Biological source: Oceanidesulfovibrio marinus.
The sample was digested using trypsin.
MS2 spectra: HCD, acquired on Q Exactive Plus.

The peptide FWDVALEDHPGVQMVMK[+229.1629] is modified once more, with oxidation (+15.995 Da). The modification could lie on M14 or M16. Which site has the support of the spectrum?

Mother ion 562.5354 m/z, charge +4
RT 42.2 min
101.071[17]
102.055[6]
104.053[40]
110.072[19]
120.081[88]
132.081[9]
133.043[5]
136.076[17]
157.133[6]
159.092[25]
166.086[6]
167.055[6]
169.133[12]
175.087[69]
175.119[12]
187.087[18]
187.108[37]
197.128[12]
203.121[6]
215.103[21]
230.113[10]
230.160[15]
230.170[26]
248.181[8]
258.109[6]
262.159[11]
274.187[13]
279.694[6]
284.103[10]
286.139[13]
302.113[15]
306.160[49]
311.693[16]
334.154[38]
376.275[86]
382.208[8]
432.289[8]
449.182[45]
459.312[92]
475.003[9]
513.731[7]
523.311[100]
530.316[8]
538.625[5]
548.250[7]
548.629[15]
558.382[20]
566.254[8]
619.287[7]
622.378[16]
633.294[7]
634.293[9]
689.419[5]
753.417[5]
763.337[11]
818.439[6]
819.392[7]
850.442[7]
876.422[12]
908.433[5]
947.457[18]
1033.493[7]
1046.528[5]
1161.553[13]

Site assignment: M16 (FWDVALEDHPGVQMVM[+15.9949]K[+229.1629]). Placement on M16 fits y3++ at 311.693, y2+ at 523.311 and y3+ at 622.378; placement on M14 does not.

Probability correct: 0.99
What each peak is: 523.311 = y2+ | 459.312 = y2-CH4SO+ | 120.081 = imm. F | 376.275 = y1+ | 306.160 = a2+ | 449.182 = b3+ | 104.053 = imm. M | 334.154 = b2+ | 187.108 = int. DV-CO | 230.170 = cleaved tag | 159.092 = imm. W | 215.103 = int. DV | 558.382 = y3-CH4SO+ | 110.072 = imm. H | 101.071 = imm. Q | 622.378 = y3+ | 311.693 = y3++ | 302.113 = int. WD | 230.160 = y2-CH4SO++ | 286.139 = int. DVA | 262.159 = y2++ | 634.293 = b11++ | 382.208 = int. PGVQ | 548.250 = b4+ | 850.442 = y13++ | 619.287 = b5+ | 102.055 = imm. E | 818.439 = y13-CH4SO++ | 279.694 = y3-CH4SO++ | 753.417 = y4+ | 689.419 = y4-CH4SO+